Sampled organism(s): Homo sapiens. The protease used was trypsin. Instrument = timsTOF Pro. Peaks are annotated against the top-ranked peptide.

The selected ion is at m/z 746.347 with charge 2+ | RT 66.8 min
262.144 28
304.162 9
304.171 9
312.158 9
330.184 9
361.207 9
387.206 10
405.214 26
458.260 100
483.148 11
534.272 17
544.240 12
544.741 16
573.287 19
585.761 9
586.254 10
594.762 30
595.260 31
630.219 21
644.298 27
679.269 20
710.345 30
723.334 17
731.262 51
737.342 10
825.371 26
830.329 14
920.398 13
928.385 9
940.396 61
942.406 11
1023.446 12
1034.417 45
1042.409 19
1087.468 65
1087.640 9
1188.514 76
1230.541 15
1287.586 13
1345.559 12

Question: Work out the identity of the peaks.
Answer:
m/z 262.14: y2
m/z 304.16: b3
m/z 361.21: y3
m/z 387.21: b4-H2O
m/z 405.21: b4
m/z 458.26: y4
m/z 483.15: DDHD internal
m/z 534.27: b5-H2O
m/z 544.24: y9(2+)
m/z 544.74: y9(2+) iso1
m/z 573.29: y5
m/z 585.76: y10-H2O(2+)
m/z 586.25: y10-NH3(2+)
m/z 594.76: y10(2+)
m/z 595.26: y10(2+) iso1
m/z 644.30: y11(2+)
m/z 710.35: y6
m/z 737.34: precursor-H2O(2+)
m/z 825.37: y7
m/z 940.40: y8
m/z 1034.42: b9
m/z 1087.47: y9
m/z 1188.51: y10
m/z 1230.54: b11
m/z 1287.59: y11
m/z 1345.56: b12

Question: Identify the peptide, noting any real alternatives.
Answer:
- GFVTFDDHDPVDK, 99%